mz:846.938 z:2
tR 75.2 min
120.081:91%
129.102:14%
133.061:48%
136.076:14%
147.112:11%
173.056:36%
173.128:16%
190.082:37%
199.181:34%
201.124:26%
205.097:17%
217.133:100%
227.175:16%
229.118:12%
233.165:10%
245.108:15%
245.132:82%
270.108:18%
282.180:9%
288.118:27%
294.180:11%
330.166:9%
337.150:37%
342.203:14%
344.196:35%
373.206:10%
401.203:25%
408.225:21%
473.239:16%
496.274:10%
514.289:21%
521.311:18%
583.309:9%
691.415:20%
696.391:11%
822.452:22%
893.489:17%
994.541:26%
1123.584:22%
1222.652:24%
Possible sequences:
- ATDLLLDDSLVSLFGN, probability 90%
Chemical formula: C75H121N17O27; Calculated mass: 1691.8618 Da; Bonds covered: 6 of 15; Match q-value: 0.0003; Organism: Mus musculus; Termini: one end was not made by the enzyme; Order not shown by the fragments: A1-D3, L6-L13
Peak labels:
120.081:91% imm F
129.102:14% n/a
133.061:48% y1
136.076:14% n/a
147.112:11% n/a
173.056:36% y2-NH3
173.128:16% n/a
190.082:37% y2
199.181:34% n/a
201.124:26% n/a
205.097:17% n/a
217.133:100% n/a
227.175:16% n/a
229.118:12% n/a
233.165:10% n/a
245.108:15% n/a
245.132:82% n/a
270.108:18% b3-H2O
282.180:9% n/a
288.118:27% b3
294.180:11% n/a
330.166:9% int. TDL
337.150:37% y3
342.203:14% int. DLL
344.196:35% n/a
373.206:10% a4
401.203:25% b4
408.225:21% n/a
473.239:16% n/a
496.274:10% b5-H2O
514.289:21% b5
521.311:18% n/a
583.309:9% n/a
691.415:20% n/a
696.391:11% n/a
822.452:22% n/a
893.489:17% n/a
994.541:26% n/a
1123.584:22% n/a
1222.652:24% n/a

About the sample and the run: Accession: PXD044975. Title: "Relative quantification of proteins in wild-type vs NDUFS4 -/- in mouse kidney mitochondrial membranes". The sample was prepared from Mus musculus. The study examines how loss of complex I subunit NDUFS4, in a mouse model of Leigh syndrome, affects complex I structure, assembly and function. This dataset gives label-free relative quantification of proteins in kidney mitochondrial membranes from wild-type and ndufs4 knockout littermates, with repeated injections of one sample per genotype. Sample conditions: material: kidney mitochondrial membranes; genotype: wild type; health: healthy; time: age 4-5 weeks. The protease here was trypsin. Instrument and fragmentation method: Q Exactive HF, HCD.